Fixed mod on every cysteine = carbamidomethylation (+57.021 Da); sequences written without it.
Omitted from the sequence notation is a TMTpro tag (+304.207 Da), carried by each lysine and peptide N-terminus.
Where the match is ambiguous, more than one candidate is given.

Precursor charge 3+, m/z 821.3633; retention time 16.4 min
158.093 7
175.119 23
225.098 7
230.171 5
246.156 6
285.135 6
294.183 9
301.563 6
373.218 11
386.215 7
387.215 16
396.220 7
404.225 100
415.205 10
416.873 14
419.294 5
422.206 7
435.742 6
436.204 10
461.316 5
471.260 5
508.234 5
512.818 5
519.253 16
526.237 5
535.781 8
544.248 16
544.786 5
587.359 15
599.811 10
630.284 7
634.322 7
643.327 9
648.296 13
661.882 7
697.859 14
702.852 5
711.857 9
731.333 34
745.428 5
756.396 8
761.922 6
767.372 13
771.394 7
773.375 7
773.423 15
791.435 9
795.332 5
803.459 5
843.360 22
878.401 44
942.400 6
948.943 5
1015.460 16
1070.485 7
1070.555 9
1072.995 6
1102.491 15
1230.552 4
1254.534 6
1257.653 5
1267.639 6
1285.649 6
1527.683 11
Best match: RGS[Phospho]GEPAEQSHFM[Oxidation]EDGTAR
P(correct): 99%
Runners-up: nothing close
Modifications: phosphorylation on S3 and oxidation on M13 | Chemical formula: C91[13C]7H154N29[15N]2O39PS | Error: +1.1 ppm | Matched intensity: 65% | Backbone bonds with an ion: 9 of 18 | Protein: Caskin-1 (Caskin1, Q6P9K8) | Residues: 1081-1099 | Species: Mus musculus | Observed mass: 2461.068 Da
Interpreted peaks: y4 = 404.225; y8-CH4SO = 878.401; y7-CH4SO = 731.333; y1 = 175.119; b5-H3PO4++ = 387.215; y9-CH4SO = 1015.460; y5 = 519.253; b5-H3PO4 = 773.423; y10-CH4SO = 1102.491; b3-H3PO4 = 587.359; y6 = 648.296; y14-CH4SO = 1527.683; b9-H3PO4++ = 599.811; b5++ = 436.204; b3-H3PO4++ = 294.183; b11-H3PO4++ = 711.857; b8-H3PO4 = 1070.555; b10-H3PO4++ = 643.327; b8-H3PO4++ = 535.781; y4-H2O = 386.215; y1-NH3 = 158.093; SH internal = 225.098; y6-H2O = 630.284; y2 = 246.156; HF internal = 285.135; b10-H3PO4 = 1285.649; b6-H3PO4++ = 435.742; y8 = 942.400; b1 = 461.316; y7 = 795.332; b7-H3PO4++ = 471.260; y11-CH4SO = 1230.552

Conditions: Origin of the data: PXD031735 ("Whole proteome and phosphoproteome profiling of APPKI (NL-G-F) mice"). The sample under study is from Mus musculus. Conditions of this sample: material: brain. Protein cleavage by trypsin. Recorded with HCD fragmentation (instrument: Q Exactive HF).